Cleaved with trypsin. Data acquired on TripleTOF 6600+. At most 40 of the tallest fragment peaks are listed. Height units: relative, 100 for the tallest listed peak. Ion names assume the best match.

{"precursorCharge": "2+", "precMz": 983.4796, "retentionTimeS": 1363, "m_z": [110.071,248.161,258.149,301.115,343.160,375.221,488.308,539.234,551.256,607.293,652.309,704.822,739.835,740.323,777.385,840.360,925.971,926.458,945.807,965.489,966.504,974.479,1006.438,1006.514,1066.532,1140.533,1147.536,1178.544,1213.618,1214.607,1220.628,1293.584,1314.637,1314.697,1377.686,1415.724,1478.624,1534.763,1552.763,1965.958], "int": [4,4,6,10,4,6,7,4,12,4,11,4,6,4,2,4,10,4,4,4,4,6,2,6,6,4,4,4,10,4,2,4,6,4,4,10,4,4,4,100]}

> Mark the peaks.
y3 +VEK 375.221; y4 +I 488.308; y8 965.489; y9 +T 1066.532; y10 +F 1213.618; y11 +T 1314.637; y12 +T 1415.724; y13 +H 1552.763; y16²⁺ +NAL 925.971; b3 +DNA 301.115; b5 +LH 551.256; b6 +T 652.309; b11 1293.584; b13²⁺ +NA 739.835; y2-H2O 258.149; y13-H2O 1534.763; precursor-H2O²⁺ 974.479; precursor 1965.958; imm(H) 110.071

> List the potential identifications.
DNALHTTFTYENAIVEK
Probability correct: 99%